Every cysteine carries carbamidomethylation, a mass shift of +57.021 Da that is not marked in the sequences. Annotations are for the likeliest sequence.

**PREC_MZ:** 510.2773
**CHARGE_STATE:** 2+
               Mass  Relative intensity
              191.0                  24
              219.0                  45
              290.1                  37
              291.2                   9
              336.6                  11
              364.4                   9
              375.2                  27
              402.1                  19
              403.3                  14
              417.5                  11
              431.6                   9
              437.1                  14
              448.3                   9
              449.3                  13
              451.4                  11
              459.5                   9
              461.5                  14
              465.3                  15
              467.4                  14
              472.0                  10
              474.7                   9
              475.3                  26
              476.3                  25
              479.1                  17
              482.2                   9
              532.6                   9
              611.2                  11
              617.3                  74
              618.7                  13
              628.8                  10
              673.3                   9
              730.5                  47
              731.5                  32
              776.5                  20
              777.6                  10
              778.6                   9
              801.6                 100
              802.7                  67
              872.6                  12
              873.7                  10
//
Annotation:
* 617.3 = y4
* 730.5 = y5 +I
* 801.6 = y6 +A
* 872.6 = y7 +A
* 219.0 = b2 +FA
* 290.1 = b3 +A
* 191.0 = a2
* 802.7 = y6 13C
Proposed sequence: FAAIEEK[Acetyl]K[Acetyl] (probable)
Modified residues: acetylation on K7 and acetylation on K8; Formula: C47H74N10O15; Monoisotopic mass: 1018.5335 Da; Precursor error: +6.4 ppm; Explained intensity: 48%; Backbone bonds with an ion: 4 of 7

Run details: The origin of the sample is Oryza sativa. Experimental condition: strain: Zhonghua 11 (japonica); material: seedlings; extract: anti-FLAG immunoprecipitation, in-gel trypsin digest. The peptides were measured on LTQ Orbitrap Velos. MS2 resolution: low (0.5 m/z tolerance).